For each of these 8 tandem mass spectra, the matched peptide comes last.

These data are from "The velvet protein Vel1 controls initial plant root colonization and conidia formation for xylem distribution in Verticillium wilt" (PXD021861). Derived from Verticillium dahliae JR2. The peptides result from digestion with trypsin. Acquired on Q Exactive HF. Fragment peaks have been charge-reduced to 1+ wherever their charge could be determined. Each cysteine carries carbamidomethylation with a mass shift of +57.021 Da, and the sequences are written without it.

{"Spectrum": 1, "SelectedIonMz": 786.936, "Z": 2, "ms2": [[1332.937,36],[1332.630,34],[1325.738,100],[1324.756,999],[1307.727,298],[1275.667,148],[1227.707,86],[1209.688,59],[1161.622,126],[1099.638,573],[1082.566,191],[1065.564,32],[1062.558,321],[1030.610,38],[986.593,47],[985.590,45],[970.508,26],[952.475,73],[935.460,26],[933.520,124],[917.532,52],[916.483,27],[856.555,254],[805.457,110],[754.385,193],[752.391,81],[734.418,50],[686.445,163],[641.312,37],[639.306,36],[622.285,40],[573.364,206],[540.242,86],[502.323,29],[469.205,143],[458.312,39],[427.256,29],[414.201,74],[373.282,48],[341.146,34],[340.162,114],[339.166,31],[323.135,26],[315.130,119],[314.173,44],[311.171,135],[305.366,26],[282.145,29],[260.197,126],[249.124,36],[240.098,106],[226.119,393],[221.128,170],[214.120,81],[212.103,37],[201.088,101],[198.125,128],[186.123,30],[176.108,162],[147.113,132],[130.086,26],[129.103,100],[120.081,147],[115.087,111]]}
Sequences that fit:
- FTPQNEAVIAELLK: 99%
Molecular formula: C72H117N17O22
Explained intensity: 63%
Identified fragments:
Imm-F	120.081
y1-H2O+	129.103
y1-NH3+	130.086
y1+	147.113
internal-PQ-CO	198.125
internal-EA	201.088
a2+	221.128
internal-PQ	226.119
b2+	249.124
y2+	260.197
internal-IAE	314.173
internal-NEA	315.130
internal-PQN	340.162
y3+	373.282
internal-NEAV	414.201
internal-IAEL	427.256
internal-PQNE	469.205
y4+	502.323
internal-PQNEA	540.242
y5+	573.364
y6+	686.445
y8+	856.555
y9+	985.590
y9+ M+1	986.593
y10+	1099.638
y11-H2O+	1209.688
y11+	1227.707
y12-NH3+	1307.727
y12+	1324.756

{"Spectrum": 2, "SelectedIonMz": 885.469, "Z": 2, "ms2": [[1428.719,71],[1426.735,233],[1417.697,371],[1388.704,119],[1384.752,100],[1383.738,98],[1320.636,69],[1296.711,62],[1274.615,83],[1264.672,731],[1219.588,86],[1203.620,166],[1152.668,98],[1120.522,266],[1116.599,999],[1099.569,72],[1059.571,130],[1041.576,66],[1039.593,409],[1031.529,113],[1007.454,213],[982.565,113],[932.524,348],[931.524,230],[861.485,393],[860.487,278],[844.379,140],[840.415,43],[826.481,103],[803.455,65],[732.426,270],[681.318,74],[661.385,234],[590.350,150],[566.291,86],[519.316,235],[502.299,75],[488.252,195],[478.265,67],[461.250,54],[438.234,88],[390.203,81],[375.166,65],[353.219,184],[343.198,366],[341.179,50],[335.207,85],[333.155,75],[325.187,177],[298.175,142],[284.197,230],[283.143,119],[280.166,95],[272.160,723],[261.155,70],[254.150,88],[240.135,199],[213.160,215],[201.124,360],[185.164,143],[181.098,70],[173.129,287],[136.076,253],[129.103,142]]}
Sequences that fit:
- SLAAYFGQAGAAAAGTTIK via the M+1 peak: 90%
Molecular formula: C79H125N21O25
Explained intensity: 53%
Identified fragments:
y1-H2O+	129.103
Imm-Y	136.076
a2+	173.129
b2+	201.124
b3-H2O+	254.150
b3+	272.160
b4-H2O+	325.187
internal-FGQ	333.155
b4+	343.198
b5-H2O+	488.252
y5+	519.316
y6+	590.350
y7+	661.385
y8+	732.426
y9+	803.455
y10+	860.487
y10+ M+1	861.485
y11+	931.524
y11+ M+1	932.524
y12-H2O+	1041.576
y12+	1059.571
y13-NH3+	1099.569
y13+	1116.599
y15+	1426.735

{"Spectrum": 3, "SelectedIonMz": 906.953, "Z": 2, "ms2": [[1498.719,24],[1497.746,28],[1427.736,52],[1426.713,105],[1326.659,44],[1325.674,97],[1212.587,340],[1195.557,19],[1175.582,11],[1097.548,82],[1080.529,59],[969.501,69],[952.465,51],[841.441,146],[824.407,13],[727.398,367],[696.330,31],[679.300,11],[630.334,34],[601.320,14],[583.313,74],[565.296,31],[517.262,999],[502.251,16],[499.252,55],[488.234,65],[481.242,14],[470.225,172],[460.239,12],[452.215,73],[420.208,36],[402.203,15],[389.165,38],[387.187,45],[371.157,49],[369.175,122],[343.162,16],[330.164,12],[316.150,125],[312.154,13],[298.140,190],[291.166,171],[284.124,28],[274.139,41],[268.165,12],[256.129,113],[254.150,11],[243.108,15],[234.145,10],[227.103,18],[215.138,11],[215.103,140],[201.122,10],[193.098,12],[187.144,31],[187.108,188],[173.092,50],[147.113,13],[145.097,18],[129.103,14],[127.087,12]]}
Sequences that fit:
- DVTATIDQQNPLPEGSK: 99%
Molecular formula: C76H125N21O30
Explained intensity: 88%
Identified fragments:
y1-H2O+	129.103
internal-TA-CO	145.097
y1+	147.113
internal-TA	173.092
a2+	187.108
internal-TI-CO	187.144
internal-VT	201.122
b2+	215.103
internal-TI	215.138
internal-PE	227.103
y2+	234.145
internal-QN	243.108
y3-NH3+	274.139
internal-PEG	284.124
y3+	291.166
b3-H2O+	298.140
internal-TID-H2O	312.154
b3+	316.150
internal-TID	330.164
b4-H2O+	369.175
internal-PEGS	371.157
b4+	387.187
y4+	420.208
a5+	460.239
b5-H2O+	470.225
b5+	488.234
y5-H2O+	499.252
y5+	517.262
b6-H2O+	583.313
b6+	601.320
y7+	727.398
y8-NH3+	824.407
y8+	841.441
y9-NH3+	952.465
y9+	969.501
y10-NH3+	1080.529
y10+	1097.548
y11-NH3+	1195.557
y11+	1212.587
y12+	1325.674
y13+	1426.713
y14+	1497.746

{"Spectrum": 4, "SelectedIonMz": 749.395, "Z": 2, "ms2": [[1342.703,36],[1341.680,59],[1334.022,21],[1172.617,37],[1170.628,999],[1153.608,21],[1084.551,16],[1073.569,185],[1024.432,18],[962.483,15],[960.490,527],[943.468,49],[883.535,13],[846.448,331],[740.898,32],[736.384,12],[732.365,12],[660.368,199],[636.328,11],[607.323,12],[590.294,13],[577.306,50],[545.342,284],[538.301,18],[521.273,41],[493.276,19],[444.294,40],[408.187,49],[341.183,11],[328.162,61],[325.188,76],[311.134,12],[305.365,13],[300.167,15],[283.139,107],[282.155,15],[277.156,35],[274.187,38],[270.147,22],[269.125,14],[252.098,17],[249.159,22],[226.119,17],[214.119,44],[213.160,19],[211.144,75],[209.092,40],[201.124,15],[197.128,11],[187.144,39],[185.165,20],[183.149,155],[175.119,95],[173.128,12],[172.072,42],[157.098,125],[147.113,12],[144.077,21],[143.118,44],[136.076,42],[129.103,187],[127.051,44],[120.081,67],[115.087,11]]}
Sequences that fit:
- GVGNPLNWDTGLVR: 99%
Molecular formula: C66H104N20O20
Explained intensity: 80%
Identified fragments:
a2+	129.103
internal-GN-CO	144.077
b2+	157.098
internal-GN	172.072
y1+	175.119
internal-PL-CO	183.149
internal-LV-CO	185.165
internal-PL	211.144
internal-LV	213.160
b3+	214.119
internal-GNP	269.125
y2+	274.187
a4+	300.167
b4-NH3+	311.134
internal-NPL	325.188
b4+	328.162
b5-NH3+	408.187
y4+	444.294
b6-NH3+	521.273
b6+	538.301
y5+	545.342
y10-NH3++	577.306
y6+	660.368
y7+	846.448
y8-NH3+	943.468
y8+	960.490
y9+	1073.569
y10-NH3+	1153.608
y10+	1170.628

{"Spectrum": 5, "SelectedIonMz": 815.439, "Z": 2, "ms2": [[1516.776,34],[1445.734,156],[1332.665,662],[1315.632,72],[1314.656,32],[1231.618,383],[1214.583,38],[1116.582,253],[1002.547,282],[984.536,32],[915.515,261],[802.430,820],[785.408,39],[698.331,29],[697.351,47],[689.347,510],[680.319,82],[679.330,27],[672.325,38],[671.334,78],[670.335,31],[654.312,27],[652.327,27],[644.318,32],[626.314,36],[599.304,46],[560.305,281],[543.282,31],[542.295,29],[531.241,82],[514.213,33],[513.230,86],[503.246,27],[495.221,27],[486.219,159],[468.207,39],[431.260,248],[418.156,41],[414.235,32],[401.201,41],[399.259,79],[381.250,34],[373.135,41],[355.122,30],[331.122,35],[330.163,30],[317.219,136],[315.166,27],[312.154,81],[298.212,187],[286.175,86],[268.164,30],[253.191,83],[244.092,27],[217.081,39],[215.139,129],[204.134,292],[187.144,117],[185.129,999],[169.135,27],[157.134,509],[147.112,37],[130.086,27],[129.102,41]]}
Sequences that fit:
- IALTDNSIIEENLGK: 99%
Molecular formula: C70H120N18O26
Explained intensity: 88%
Identified fragments:
y1-H2O+	129.102
y1-NH3+	130.086
y1+	147.112
a2+	157.134
b2+	185.129
internal-LT-CO	187.144
y2+	204.134
internal-LT	215.139
internal-TD	217.081
internal-EN	244.092
internal-ALT-H2O	268.164
internal-ALT	286.175
b3+	298.212
internal-NSI	315.166
y3+	317.219
internal-TDN	331.122
internal-EEN-H2O	355.122
internal-EEN	373.135
b4-H2O+	381.250
b4+	399.259
internal-ALTD	401.201
y4-NH3+	414.235
internal-TDNS	418.156
y4+	431.260
internal-IEEN	486.219
y5-H2O+	542.295
y5-NH3+	543.282
y5+	560.305
y6-H2O+	671.334
y6-NH3+	672.325
y6+	689.347
b7-H2O+	697.351
b7-NH3+	698.331
y7-NH3+	785.408
y7+	802.430
y8+	915.515
y9-H2O+	984.536
y9+	1002.547
y10+	1116.582
y11-NH3+	1214.583
y11+	1231.618
y12-H2O+	1314.656
y12-NH3+	1315.632
y12+	1332.665
y14+	1516.776

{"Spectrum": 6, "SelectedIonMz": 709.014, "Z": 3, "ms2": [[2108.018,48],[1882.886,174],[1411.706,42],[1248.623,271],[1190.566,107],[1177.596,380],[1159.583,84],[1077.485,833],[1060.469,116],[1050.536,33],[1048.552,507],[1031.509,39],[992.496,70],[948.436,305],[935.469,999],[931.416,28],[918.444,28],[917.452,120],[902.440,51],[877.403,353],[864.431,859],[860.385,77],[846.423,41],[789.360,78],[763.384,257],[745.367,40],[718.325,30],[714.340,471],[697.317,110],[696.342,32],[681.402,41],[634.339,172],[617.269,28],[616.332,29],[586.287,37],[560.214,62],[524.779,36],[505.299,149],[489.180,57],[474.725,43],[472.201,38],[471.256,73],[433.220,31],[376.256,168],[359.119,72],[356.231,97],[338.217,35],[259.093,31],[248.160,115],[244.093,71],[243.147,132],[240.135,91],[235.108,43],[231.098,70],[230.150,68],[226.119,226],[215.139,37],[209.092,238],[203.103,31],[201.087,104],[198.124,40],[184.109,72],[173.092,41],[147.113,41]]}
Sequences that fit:
- NKLDDQYAELATEEEKTK: 99%
Molecular formula: C90H145N23O36
Explained intensity: 89%
Identified fragments:
y1+	147.113
internal-AT	173.092
internal-AE	201.087
internal-TE-CO	203.103
b2-NH3+	226.119
y2-H2O+	230.150
internal-TE	231.098
internal-YA	235.108
b2+	243.147
internal-DQ	244.093
y2+	248.160
internal-EE	259.093
b3-H2O+	338.217
b3+	356.231
internal-DDQ	359.119
y3+	376.256
b4+	471.256
internal-LDDQ	472.201
b8++	474.725
internal-TEEE	489.180
y4+	505.299
y9++	524.779
b5+	586.287
y5-H2O+	616.332
y5+	634.339
b6-NH3+	697.317
b6+	714.340
y6-H2O+	745.367
y6+	763.384
y7-H2O+	846.423
b7-NH3+	860.385
y7+	864.431
b7+	877.403
y8-H2O+	917.452
y8-NH3+	918.444
b8-NH3+	931.416
y8+	935.469
b8+	948.436
y9+	1048.552
b9-NH3+	1060.469
b9+	1077.485
y10-H2O+	1159.583
y10+	1177.596
b10+	1190.566
y11+	1248.623
y12+	1411.706
y16+	1882.886

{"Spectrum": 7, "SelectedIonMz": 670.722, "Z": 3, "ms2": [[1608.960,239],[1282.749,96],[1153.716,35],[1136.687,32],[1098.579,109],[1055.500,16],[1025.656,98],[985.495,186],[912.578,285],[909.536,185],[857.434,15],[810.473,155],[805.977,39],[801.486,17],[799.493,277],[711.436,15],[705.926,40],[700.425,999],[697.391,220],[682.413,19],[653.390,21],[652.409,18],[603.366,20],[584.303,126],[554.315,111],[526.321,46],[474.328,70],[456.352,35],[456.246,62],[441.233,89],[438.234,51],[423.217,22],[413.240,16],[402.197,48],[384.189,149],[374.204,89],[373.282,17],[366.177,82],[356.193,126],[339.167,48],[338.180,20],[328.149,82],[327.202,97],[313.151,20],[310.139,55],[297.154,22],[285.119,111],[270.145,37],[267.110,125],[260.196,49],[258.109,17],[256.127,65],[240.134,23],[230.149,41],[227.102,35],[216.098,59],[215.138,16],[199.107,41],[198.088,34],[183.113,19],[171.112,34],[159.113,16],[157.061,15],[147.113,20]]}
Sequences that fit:
- AGSSVPTKEQILVPETLLK: 99%
Molecular formula: C90H156N22O29
Explained intensity: 77%
Identified fragments:
y1+	147.113
internal-PT-CO	171.112
b3-H2O+	198.088
internal-PT	199.107
internal-TL	215.138
b3+	216.098
internal-PE	227.102
internal-TK	230.149
internal-EQ	258.109
y2+	260.196
b4-H2O+	285.119
internal-PET-H2O	310.139
internal-PTK	327.202
internal-PET	328.149
y3+	373.282
a5+	374.204
b5-H2O+	384.189
b5+	402.197
internal-PETL	441.233
internal-PTKE	456.246
y4+	474.328
internal-PETLL	554.315
internal-PTKEQ	584.303
y5+	603.366
y6-H2O+	682.413
internal-PTKEQI	697.391
y6+	700.425
y12++	705.926
y7+	799.493
b9+	857.434
y8+	912.578
b10+	985.495
y9+	1025.656
b11+	1098.579
y10-NH3+	1136.687
y10+	1153.716
y11+	1282.749
y14+	1608.960

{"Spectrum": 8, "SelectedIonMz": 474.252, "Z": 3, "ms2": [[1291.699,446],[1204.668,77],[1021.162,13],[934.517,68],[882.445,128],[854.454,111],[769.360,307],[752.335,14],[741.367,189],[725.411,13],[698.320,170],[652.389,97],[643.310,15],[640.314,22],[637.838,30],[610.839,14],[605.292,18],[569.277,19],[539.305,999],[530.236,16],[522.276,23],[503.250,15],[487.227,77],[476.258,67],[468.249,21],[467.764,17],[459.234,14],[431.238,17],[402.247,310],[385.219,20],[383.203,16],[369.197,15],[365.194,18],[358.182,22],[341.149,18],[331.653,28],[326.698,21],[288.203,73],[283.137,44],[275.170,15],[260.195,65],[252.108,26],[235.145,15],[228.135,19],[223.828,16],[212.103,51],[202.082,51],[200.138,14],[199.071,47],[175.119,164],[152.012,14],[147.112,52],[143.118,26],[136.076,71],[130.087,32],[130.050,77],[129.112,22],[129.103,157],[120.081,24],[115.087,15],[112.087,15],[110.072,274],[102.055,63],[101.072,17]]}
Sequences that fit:
- (ac)-SSNRPNALHNLR: 99%
Molecular formula: C58H97N23O19
Explained intensity: 83%
Identified fragments:
a1+	102.055
Imm-H	110.072
Imm-R-NH3	112.087
Imm-R	129.112
b1+	130.050
y1+	175.119
b2-H2O+	199.071
internal-NL-CO	200.138
internal-SN	202.082
internal-PN	212.103
internal-NL	228.135
internal-HN	252.108
y2+	288.203
y5++	326.698
b6-NH3++	341.149
internal-SNR	358.182
internal-LHN	365.194
y3-NH3+	385.219
y3+	402.247
y11+++	431.238
a4+	459.234
y8++	467.764
parent-H2O+++	468.249
b4+	487.227
y4-NH3+	522.276
y4+	539.305
y11-NH3++	637.838
y5+	652.389
b6+	698.320
a7+	741.367
b7-NH3+	752.335
b7+	769.360
a8+	854.454
b8+	882.445
y8+	934.517
y10+	1204.668
y11+	1291.699